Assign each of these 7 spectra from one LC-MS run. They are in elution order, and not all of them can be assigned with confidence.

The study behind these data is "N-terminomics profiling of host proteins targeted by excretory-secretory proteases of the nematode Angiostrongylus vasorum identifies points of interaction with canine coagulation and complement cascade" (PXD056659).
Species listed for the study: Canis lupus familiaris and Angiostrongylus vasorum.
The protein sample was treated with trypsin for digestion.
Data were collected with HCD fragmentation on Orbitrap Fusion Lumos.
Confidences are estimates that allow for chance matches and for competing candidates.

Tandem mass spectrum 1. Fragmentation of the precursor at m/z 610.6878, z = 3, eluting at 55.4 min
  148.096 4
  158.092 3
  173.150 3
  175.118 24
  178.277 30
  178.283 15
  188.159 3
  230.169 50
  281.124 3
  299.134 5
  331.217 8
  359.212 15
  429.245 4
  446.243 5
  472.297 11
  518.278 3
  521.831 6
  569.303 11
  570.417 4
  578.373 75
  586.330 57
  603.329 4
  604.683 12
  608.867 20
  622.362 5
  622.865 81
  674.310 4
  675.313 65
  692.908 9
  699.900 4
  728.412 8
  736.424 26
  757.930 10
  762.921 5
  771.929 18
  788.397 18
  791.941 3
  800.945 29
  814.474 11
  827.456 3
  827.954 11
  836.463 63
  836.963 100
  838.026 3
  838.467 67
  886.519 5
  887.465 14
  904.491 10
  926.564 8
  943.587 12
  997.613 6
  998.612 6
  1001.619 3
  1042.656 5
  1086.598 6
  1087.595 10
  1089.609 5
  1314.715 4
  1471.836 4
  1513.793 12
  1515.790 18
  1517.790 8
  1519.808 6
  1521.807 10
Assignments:
622.865,b8²⁺
578.373,y9²⁺
675.313,b5
586.330,y6
230.169,cleaved tag
736.424,y13²⁺
175.118,y1
771.929,b12²⁺
788.397,b6
359.212,b1
887.465,b7
604.683,precursor-H2O³⁺
943.587,y7
569.303,y6-NH3
472.297,y7²⁺
692.908,y12²⁺
331.217,a1
926.564,y7-NH3
728.412,b11²⁺
521.831,y8²⁺
1042.656,y8
299.134,PGGS internal
762.921,b12-H2O²⁺
446.243,b2
1471.836,y13
570.417,LVK(+229.16) internal
699.900,b10²⁺
158.092,y1-NH3
First choice: (+229.16)-ESGGDLVK(+229.16)PGGSLR
Estimated probability: 85%
Alternatives: (+229.16)-ESGGDLVK(+229.16)PGGSIR (confidence 15%)
I/L variants: identical fragment masses.

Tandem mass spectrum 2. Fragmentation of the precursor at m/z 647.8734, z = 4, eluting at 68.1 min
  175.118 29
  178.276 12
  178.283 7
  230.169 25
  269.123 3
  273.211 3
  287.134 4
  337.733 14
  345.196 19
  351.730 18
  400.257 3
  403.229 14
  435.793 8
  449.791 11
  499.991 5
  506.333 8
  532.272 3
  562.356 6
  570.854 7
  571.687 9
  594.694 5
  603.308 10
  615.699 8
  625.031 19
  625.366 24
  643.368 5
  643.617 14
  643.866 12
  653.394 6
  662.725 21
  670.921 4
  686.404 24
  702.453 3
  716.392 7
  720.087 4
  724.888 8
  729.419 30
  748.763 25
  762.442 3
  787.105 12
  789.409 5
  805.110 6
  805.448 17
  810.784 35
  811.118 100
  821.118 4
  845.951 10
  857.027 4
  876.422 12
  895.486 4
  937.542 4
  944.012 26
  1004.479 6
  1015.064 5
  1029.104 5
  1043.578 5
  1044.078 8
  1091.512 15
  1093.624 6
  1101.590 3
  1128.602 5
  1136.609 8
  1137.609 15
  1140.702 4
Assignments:
729.419,b13³⁺
175.118,y1
944.012,y14²⁺
748.763,y15³⁺
230.169,cleaved tag
625.366,b10³⁺ M+1
686.404,b12³⁺
662.725,b11³⁺
345.196,b1
625.031,b10³⁺
351.730,b2²⁺
805.448,b15³⁺
1091.512,y9
643.617,precursor-NH3⁴⁺
403.229,y3
876.422,y7
643.866,precursor-NH3⁴⁺ M+1
449.791,b4²⁺
845.951,y12²⁺
603.308,y5
571.687,b9³⁺
506.333,b5²⁺
724.888,y10²⁺
570.854,b6²⁺
716.392,y6
1004.479,y8
1093.624,b13²⁺
789.409,y11²⁺
643.368,precursor-H2O⁴⁺
1029.104,b12²⁺
499.991,b7³⁺
857.027,b9²⁺
895.486,y13²⁺
287.134,y2-NH3
1140.702,b6
702.453,b2
400.257,b3²⁺
762.442,b14³⁺
532.272,y4
First choice: (+229.16)-DK(+229.16)PVLEK(+229.16)SQC(+57.02)LAEVER
Estimated probability: 99%

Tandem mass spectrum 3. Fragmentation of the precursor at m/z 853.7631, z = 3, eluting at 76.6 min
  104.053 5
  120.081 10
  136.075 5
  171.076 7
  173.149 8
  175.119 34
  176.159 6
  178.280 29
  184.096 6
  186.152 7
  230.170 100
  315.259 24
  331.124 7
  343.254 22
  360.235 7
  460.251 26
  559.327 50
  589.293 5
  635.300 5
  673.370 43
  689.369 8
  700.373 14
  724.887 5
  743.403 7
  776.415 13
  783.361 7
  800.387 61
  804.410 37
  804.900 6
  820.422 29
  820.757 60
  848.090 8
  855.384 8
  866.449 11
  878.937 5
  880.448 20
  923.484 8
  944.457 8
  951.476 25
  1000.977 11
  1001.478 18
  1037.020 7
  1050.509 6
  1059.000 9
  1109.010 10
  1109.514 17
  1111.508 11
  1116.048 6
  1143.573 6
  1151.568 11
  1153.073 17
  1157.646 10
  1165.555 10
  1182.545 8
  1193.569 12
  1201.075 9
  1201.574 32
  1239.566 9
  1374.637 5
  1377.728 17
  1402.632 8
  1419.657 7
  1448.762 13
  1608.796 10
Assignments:
230.170,cleaved tag
800.387,y6
559.327,b3
673.370,b4
804.410,b5
175.119,y1
460.251,y3
951.476,b6
315.259,a1
343.254,b1
880.448,b11²⁺
1001.478,y14²⁺ M+1
1109.514,y16²⁺ M+1
1377.728,y9
776.415,a5
1448.762,y10
1111.508,b7
1000.977,y14²⁺
1109.010,y16²⁺
1157.646,y7
1608.796,y11
120.081,F immonium
1239.566,b9
689.369,y9²⁺
923.484,a6
1402.632,b10
848.090,precursor-NH3³⁺
1182.545,b8
783.361,y6-NH3
331.124,TDN internal
1050.509,b14²⁺
804.900,y11²⁺
724.887,y10²⁺
589.293,y4
136.075,Y immonium
104.053,M immonium
1374.637,a10
First choice: (+229.16)-ITDNMFC(+57.02)AGYK(+229.16)PNEGK(+100.02)R
Estimated probability: 90%

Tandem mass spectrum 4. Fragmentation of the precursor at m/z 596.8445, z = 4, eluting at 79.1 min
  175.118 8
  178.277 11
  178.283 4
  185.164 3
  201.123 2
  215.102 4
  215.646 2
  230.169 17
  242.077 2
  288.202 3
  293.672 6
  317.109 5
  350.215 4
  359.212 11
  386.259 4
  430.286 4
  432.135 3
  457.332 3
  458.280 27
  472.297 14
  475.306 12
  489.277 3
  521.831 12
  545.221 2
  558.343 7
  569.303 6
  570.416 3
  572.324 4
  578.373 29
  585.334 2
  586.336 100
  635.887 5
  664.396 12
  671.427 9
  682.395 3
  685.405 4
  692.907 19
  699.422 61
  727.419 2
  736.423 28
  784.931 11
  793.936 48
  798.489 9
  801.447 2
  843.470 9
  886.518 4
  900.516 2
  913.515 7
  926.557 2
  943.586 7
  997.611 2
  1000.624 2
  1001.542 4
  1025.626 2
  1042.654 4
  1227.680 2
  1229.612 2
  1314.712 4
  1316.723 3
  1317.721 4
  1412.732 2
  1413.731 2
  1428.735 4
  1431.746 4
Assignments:
586.336,b3
699.422,b4
793.936,y14²⁺
578.373,y9²⁺
736.423,y13²⁺
458.280,b2
692.907,y12²⁺
230.169,cleaved tag
472.297,y7²⁺
521.831,y8²⁺
664.396,y11²⁺
784.931,y14-H2O²⁺
359.212,b1
843.470,y15²⁺
671.427,a4
798.489,b5
175.118,y1
913.515,b6
943.586,y7
558.343,a3
635.887,y10²⁺
317.109,DSGG internal
1042.654,y8
215.102,VD internal
430.286,a2
457.332,VK(+229.16) internal
489.277,y5
570.416,LVK(+229.16) internal
682.395,b4-NH3
288.202,y2
926.557,y7-NH3
727.419,y13-H2O²⁺
1229.612,b10
1025.626,y8-NH3
201.123,SL internal
First choice: (+229.16)-EVQLVDSGGDLVK(+229.16)PGGSLR
Estimated probability: 75%

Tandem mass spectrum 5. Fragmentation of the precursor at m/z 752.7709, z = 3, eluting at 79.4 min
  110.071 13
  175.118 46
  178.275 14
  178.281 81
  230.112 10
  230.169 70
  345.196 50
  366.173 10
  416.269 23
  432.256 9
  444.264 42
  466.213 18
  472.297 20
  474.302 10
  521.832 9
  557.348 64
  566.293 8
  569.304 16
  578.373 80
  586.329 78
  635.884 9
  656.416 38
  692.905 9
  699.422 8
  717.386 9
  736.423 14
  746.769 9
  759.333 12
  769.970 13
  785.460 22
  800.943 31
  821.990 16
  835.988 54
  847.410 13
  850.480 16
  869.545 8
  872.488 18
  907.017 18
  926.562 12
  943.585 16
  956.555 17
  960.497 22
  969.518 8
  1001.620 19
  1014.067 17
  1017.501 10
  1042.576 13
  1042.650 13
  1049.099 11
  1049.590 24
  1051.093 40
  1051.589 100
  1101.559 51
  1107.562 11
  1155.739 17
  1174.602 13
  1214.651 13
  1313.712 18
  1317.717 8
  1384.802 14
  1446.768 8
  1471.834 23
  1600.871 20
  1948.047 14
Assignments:
578.373,y9²⁺
586.329,y6
230.169,cleaved tag
835.988,b11²⁺
1101.559,b8
175.118,y1
472.297,y7²⁺
1313.712,b10
1155.739,y9
943.585,y7
569.304,y6-NH3
1214.651,b9
1042.650,y8
926.562,y7-NH3
521.832,y8²⁺
432.256,y4
746.769,precursor-H2O³⁺
635.884,y10²⁺
699.422,b4
First choice: (+229.16)-QLVETEGDLVK(+229.16)PGGSLR
Estimated probability: 99%

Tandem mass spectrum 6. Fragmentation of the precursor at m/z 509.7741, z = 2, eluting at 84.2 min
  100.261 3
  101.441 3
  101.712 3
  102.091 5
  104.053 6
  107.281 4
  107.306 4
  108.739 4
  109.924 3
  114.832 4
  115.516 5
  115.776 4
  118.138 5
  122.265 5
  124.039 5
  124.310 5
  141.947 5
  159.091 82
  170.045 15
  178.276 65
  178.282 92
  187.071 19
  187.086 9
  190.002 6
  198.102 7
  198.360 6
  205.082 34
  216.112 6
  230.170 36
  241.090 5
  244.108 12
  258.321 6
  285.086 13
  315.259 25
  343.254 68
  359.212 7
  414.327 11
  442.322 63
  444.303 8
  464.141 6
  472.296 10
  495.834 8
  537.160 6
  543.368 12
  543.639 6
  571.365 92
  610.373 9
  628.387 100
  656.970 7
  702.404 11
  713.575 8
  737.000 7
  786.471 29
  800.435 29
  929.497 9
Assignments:
628.387,b4
571.365,b3
159.091,W immonium
343.254,b1
442.322,b2
230.170,cleaved tag
205.082,y2
315.259,a1
187.071,y2-H2O
543.368,a3
244.108,GW internal
414.327,a2
610.373,b4-H2O
929.497,b6
216.112,GW-CO internal
First choice: (+229.16)-IVEGWDA
Estimated probability: 95%

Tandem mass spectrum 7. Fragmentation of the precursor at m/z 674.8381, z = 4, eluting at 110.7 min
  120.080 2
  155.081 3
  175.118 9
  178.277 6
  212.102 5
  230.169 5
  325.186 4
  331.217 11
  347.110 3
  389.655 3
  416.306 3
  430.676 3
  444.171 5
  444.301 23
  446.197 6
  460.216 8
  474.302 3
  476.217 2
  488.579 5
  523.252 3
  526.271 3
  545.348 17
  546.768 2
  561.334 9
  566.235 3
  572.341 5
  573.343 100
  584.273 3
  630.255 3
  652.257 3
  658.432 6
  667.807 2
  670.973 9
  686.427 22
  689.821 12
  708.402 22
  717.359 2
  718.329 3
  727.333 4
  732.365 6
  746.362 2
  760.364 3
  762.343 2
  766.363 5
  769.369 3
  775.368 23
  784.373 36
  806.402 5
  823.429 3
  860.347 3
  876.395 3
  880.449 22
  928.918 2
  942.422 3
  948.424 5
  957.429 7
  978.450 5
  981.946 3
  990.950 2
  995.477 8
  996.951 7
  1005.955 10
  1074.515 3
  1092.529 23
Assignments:
573.343,b3
444.301,b2
1092.529,y10
708.402,y6
686.427,b4
880.449,y8
545.348,a3
331.217,b1
1005.955,y19²⁺
175.118,y1
561.334,y5
995.477,y9
957.429,y18²⁺
996.951,y19-H2O²⁺
658.432,a4
948.424,y18-H2O²⁺
806.402,y7-NH3
978.450,y9-NH3
230.169,cleaved tag
212.102,PN internal
325.186,PNI internal
155.081,PG internal
416.306,a2
474.302,y4
1074.515,y10-H2O
823.429,y7
876.395,y16-H2O²⁺
546.768,y10²⁺
928.918,y17²⁺
120.080,F immonium
First choice: (+229.16)-TLEIPGSSDPNIIPDGDFSSLVR + a calcium ion in place of two protons (+37.947 Da) (site open)
Estimated probability: 90%